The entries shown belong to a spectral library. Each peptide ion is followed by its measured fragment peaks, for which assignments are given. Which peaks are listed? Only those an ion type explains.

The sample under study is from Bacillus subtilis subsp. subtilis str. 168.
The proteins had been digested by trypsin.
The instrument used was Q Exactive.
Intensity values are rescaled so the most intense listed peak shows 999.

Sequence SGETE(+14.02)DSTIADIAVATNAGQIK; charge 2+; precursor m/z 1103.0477
129.10=27 [y1-H2O] 130.09=25 [y1-NH3] 145.06=67 [b2] 147.11=49 [y1] 186.09=34 [int NA] 187.07=28 [int GE] 213.09=70 [int ET-H2O] 217.12=39 [int TE(+14.02)-CO]
227.10=23 [int TE(+14.02)-H2O] 231.10=60 [int ET] 245.11=67 [int TE(+14.02)] 259.09=36 [int E(+14.02)D] 260.20=83 [y2] 270.11=33 [int GET-H2O] 274.10=128 [b3] 288.12=34 [int GET]
357.14=88 [b4-H2O] 360.14=169 [int TE(+14.02)D] 375.15=129 [b4] 445.28=196 [y4] 500.20=110 [b5-H2O] 516.31=166 [y5] 518.21=85 [b5] 615.22=117 [b6-H2O]
630.36=186 [y6] 633.23=183 [b6] 702.26=43 [b7-H2O] 731.41=272 [y7] 802.44=602 [y8] 803.30=122 [b8-H2O] 821.32=46 [b8] 901.51=370 [y9]
916.39=134 [b9-H2O] 934.40=30 [b9] 972.55=646 [y10] 987.43=30 [b10-H2O] 1085.64=229 [y11] 1120.46=67 [b11] 1200.66=448 [y12] 1254.68=35 [y13-NH3]
1271.69=999 [y13] 1384.78=303 [y14] 1485.82=170 [y15] 1687.88=76 [y17]
P(correct): 90%

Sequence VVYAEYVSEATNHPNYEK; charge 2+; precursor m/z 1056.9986
110.07=349 [imm. H] 129.10=347 [y1-H2O] 130.09=140 [y1-NH3] 136.08=575 [imm. Y] 147.11=380 [y1] 171.15=457 [a2] 199.15=565 [b2] 362.21=387 [b3]
364.15=520 [int YAE] 463.22=266 [int VYAE] 562.29=356 [b5] 650.32=895 [y5] 725.35=239 [b6] 1002.46=150 [y8] 1073.50=302 [y9] 1289.58=999 [y11]
1388.64=476 [y12] 1551.71=247 [y13]
P(correct): 99%